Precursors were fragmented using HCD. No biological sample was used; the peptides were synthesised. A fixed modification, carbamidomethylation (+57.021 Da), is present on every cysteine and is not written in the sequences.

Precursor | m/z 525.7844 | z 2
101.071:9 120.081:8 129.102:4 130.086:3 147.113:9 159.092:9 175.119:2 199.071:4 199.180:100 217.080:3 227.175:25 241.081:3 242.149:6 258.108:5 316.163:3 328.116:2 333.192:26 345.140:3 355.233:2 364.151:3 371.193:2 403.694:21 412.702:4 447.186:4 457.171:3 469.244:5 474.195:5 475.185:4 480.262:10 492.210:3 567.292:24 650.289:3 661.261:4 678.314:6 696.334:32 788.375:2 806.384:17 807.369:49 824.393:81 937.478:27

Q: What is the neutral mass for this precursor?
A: Subtract 1.00728 from the m/z and multiply the result by 2: 1049.554 Da.

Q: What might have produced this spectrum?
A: LLQESFWK
Confidence in the match: confident

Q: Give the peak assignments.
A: immonium Q 101.071, immonium F 120.081, y1-H2O+ 129.102, y1-NH3+ 130.086, y1+ 147.113, immonium W 159.092, internal-ES-H2O 199.071, a2+ 199.180, internal-ES 217.080, b2+ 227.175, internal-LQ 242.149, internal-QE 258.108, y2-NH3+ 316.163, y2+ 333.192, internal-QES 345.140, b3+ 355.233, internal-ESF 364.151, internal-LQE 371.193, y6-H2O++ 403.694, y6++ 412.702, y7++ 469.244, y3+ 480.262, internal-QESF 492.210, y4+ 567.292, y5+ 696.334, y6-H2O+ 806.384, y6-NH3+ 807.369, y6+ 824.393, y7+ 937.478

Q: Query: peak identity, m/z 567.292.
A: The peak at m/z 567.292 is the ion y4+, which here means the last 4 residues (SFWK), charge 1+.

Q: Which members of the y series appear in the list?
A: y1, y2, y3, y4, y5, y6 and y7.

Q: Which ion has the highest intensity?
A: m/z 199.180 represents a2+, namely the first 2 residues (LL), charge 1+, minus CO.

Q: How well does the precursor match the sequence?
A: The error is -0.3 ppm, given a calculated m/z of 525.7846.